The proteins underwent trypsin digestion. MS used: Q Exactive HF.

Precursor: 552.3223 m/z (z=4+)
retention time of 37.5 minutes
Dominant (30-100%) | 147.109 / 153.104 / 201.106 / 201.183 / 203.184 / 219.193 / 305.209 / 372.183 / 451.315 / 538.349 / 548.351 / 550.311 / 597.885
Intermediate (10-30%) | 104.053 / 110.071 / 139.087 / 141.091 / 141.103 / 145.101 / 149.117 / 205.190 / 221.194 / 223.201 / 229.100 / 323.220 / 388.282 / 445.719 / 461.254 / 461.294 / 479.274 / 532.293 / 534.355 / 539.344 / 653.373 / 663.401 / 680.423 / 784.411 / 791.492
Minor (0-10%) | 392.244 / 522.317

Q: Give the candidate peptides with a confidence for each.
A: [iTRAQ8plex]-SSAIK[iTRAQ8plex]VPMMN[Deamidated]SK[iTRAQ8plex]
Reliability: 99%

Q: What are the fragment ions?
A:
104.053,immonium M
305.209,tag ion
392.244,b1
451.315,y1
479.274,b2
522.317,a3
538.349,y2
539.344,b5-H2O++
548.351,b5++
550.311,b3
597.885,b6++
653.373,y3
663.401,b4
784.411,y4

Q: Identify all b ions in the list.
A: b1, b2, b3, b4, b5 and b6.